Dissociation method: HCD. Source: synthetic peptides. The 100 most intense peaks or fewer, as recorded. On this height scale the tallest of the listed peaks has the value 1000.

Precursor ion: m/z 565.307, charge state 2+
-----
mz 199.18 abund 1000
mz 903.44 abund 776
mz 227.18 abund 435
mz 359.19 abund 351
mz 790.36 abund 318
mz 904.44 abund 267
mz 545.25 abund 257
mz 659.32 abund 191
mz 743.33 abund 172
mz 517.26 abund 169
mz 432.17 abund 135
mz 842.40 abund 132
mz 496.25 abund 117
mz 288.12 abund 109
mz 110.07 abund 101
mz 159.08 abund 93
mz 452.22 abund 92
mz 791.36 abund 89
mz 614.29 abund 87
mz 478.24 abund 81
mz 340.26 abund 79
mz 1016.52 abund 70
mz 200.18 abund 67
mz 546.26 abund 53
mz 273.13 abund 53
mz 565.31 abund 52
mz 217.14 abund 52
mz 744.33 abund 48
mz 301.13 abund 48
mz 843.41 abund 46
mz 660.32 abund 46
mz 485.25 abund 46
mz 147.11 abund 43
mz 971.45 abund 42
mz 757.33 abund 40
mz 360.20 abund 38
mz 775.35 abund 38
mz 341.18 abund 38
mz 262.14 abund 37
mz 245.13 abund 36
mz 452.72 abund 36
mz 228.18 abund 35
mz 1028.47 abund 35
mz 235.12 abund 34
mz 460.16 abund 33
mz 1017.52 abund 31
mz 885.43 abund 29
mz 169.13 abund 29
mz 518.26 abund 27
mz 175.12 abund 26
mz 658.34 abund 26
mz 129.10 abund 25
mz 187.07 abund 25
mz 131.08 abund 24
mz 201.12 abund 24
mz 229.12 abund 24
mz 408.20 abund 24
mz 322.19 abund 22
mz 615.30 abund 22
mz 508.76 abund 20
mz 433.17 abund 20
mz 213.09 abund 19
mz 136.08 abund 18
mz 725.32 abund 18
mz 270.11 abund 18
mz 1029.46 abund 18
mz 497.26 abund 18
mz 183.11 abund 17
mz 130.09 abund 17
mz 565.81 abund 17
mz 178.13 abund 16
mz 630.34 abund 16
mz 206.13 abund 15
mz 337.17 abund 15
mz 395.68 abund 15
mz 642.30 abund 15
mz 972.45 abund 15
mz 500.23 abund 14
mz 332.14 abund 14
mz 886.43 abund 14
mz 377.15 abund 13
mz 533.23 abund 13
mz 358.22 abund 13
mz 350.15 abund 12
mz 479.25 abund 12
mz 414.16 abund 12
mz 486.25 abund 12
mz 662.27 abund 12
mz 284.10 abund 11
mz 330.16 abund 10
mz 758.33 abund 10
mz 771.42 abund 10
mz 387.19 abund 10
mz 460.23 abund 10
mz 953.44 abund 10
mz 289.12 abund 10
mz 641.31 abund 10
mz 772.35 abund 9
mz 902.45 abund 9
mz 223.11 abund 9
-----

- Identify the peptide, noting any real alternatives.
  LILMYHPDK - 99%

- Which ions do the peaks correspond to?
  m/z 110.07: imm(H)
m/z 129.10: y1-H2O
m/z 130.09: y1-NH3
m/z 136.08: imm(Y)
m/z 147.11: y1
m/z 199.18: a2
m/z 200.18: a2 isotope
m/z 213.09: PD internal
m/z 217.14: LM-CO internal
m/z 227.18: b2
m/z 228.18: b2 isotope
m/z 235.12: HP internal
m/z 245.13: LM internal
m/z 262.14: y2
m/z 273.13: YH-CO internal
m/z 301.13: YH internal
m/z 330.16: y5++
m/z 340.26: b3
m/z 341.18: y3-H2O
m/z 350.15: HPD internal
m/z 358.22: ILM internal
m/z 359.19: y3
m/z 360.20: y3 isotope
m/z 395.68: y6++
m/z 408.20: LMY internal
m/z 432.17: MYH internal
m/z 433.17: MYH internal isotope
m/z 452.22: y7++
m/z 452.72: y7++ isotope
m/z 478.24: y4-H2O
m/z 479.25: y4-H2O isotope
m/z 496.25: y4
m/z 497.26: y4 isotope
m/z 508.76: y8++
m/z 545.25: LMYH internal
m/z 546.26: LMYH internal isotope
m/z 565.31: p++
m/z 641.31: y5-H2O
m/z 659.32: y5
m/z 660.32: y5 isotope
m/z 771.42: b6
m/z 772.35: y6-H2O
m/z 790.36: y6
m/z 791.36: y6 isotope
m/z 885.43: y7-H2O
m/z 886.43: y7-H2O isotope
m/z 903.44: y7
m/z 904.44: y7 isotope
m/z 1016.52: y8
m/z 1017.52: y8 isotope